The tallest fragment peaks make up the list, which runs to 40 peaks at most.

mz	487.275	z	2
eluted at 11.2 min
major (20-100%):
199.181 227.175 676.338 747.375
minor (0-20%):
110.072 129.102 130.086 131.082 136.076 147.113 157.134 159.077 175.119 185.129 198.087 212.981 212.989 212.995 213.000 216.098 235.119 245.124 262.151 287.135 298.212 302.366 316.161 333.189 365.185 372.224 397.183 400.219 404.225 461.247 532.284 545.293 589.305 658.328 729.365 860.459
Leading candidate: LIASGAGAASR
ID confidence: 99%
Lower-ranked matches: none
Explained intensity: 92%; Bonds covered: 10 of 10; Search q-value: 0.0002; Measured neutral mass: 972.535 Da; Cleavage: one end was not made by the enzyme; Residues whose order the peaks leave open: none
Fragment matches: 131.082 = internal AS-CO, 157.134 = internal IA-CO, 159.077 = internal AS, 175.119 = y1, 185.129 = internal IA, 198.087 = internal ASG-H2O, 199.181 = a2, 216.098 = internal ASG, 227.175 = b2, 245.124 = y2-NH3, 262.151 = y2, 287.135 = internal ASGA, 298.212 = b3, 316.161 = y3-NH3, 333.189 = y3, 365.185 = y9-H2O(2+), 404.225 = y4, 461.247 = y5, 532.284 = y6, 589.305 = y7, 658.328 = y8-H2O, 676.338 = y8, 729.365 = y9-H2O, 747.375 = y9, 860.459 = y10

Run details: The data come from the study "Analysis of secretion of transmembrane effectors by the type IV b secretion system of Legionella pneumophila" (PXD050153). Biological source: Legionella pneumophila. Digestion of the proteins employed trypsin. Spectra from Q Exactive, fragmentation method HCD.